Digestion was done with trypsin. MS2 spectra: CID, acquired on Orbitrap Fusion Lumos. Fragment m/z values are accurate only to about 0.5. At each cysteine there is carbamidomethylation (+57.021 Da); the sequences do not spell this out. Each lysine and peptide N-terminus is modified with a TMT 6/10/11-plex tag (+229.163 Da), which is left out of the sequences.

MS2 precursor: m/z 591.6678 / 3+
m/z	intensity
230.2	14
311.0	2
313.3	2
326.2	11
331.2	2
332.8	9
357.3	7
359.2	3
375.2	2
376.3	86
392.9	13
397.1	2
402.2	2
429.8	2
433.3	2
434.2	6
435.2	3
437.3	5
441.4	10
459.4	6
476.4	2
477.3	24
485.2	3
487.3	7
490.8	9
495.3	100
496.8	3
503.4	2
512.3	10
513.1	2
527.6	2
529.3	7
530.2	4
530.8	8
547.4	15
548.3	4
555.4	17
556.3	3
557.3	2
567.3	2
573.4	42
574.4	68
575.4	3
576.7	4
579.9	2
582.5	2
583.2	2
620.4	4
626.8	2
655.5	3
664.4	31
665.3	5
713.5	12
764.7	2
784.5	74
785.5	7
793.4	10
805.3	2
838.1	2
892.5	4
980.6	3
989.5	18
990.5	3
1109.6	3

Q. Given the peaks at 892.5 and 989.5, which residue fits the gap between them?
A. With a residue mass of 97.1, proline (P) matches the gap of 97.0.

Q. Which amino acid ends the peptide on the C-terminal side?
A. R (arginine).

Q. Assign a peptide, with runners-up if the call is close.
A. ILAWAPVEPSFSAR
Estimated confidence: 99%

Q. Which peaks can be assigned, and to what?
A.
| m/z | ion |
|---|---|
| 495.3 | y9^2+ |
| 784.5 | b5 |
| 664.4 | y6 |
| 989.5 | y9 |
| 555.4 | b8^2+ |
| 392.9 | b5^2+ |
| 713.5 | b4 |
| 793.4 | y7 |
| 441.4 | b6^2+ |
| 332.8 | y6^2+ |
| 490.8 | b7^2+ |
| 530.8 | y10^2+ |
| 785.5 | b5 iso1 |
| 665.3 | y6 iso1 |
| 892.5 | y8 |
| 980.6 | b7 |
| 990.5 | y9 iso1 |
| 1109.6 | b8 |
| 567.3 | y5 |